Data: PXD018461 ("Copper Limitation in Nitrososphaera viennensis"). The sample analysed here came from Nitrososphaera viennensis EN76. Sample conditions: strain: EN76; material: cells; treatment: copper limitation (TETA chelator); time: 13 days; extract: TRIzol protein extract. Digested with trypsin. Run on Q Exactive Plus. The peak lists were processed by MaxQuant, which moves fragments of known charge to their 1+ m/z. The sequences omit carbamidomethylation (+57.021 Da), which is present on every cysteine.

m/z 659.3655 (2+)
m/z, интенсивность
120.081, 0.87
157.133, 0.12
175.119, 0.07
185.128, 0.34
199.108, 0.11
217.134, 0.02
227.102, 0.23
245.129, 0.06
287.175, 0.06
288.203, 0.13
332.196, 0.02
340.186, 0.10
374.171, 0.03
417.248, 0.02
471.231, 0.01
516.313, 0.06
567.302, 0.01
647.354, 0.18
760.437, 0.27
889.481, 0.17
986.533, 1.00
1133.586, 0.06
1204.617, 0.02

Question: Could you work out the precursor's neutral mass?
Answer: Take the m/z, subtract 1.00728, multiply what remains by 2, and you get 1316.716 Da.

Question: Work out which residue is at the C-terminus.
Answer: Arginine, R.

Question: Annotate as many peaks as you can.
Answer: y1+ +R 175.119, y2+ +I 288.203, y3+ +E 417.248, y4+ +V 516.313, y5+ +M 647.354, y6+ +L 760.437, y7+ +E 889.481, y8+ +P 986.533, y9++ +F 567.302, b2+ +LA 185.128, b3+ +F 332.196, a2+ 157.133, int. PE-CO 199.108, int. FP-CO 217.134, int. PE 227.102, int. FP 245.129, int. PEL 340.186, int. FPE 374.171, immonium F 120.081

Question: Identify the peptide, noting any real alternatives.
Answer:
- LAFPELMVEIR 0.99

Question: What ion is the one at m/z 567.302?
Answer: The peak at m/z 567.302 is y9++: the last 9 residues (FPELMVEIR), charge 2+.

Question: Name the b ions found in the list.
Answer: b2 and b3.

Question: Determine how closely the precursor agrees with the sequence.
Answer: The m/z calculates to 659.3654, so the error is +0.2 ppm.

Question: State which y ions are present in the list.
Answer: y1, y2, y3, y4, y5, y6, y7, y8 and y9.